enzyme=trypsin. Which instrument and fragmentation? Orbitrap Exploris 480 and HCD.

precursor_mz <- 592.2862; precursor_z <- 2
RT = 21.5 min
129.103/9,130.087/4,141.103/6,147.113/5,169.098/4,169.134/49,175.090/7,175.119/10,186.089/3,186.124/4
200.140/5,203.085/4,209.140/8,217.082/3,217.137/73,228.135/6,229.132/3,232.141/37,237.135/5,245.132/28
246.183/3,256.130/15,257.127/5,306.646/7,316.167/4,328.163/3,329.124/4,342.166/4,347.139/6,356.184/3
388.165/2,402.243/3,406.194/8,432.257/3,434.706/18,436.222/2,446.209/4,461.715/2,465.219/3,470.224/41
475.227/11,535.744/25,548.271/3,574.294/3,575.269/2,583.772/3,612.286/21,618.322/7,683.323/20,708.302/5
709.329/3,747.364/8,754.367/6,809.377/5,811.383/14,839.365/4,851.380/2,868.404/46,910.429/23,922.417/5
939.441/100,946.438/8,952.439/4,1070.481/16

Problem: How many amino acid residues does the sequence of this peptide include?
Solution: The peptide has 12 residues.

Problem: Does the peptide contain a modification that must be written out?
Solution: No modifications to list.

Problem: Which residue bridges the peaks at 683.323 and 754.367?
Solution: For a gap of 71.044, the match is alanine (A), with residue mass 71.037.

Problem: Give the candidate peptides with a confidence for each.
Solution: IMAGGAAHQDGR (prob. 0.99)

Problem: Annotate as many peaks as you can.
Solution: 175.119 y1 | 232.141 y2 | 475.227 y4 | 612.286 y5 | 683.323 y6 | 342.166 y6^2 | 754.367 y7 | 811.383 y8 | 406.194 y8^2 | 868.404 y9 | 434.706 y9^2 | 939.441 y10 | 470.224 y10^2 | 1070.481 y11 | 535.744 y11^2 | 245.132 b2 | 316.167 b3 | 952.439 b10 | 851.380 y9-NH3 | 922.417 y10-NH3 | 461.715 y10-NH3^2 | 217.137 a2 | 583.772 precursor-NH3^2 | 175.090 int(MA-CO) | 186.089 int(AGG) | 203.085 int(MA) | 257.127 int(AGGA)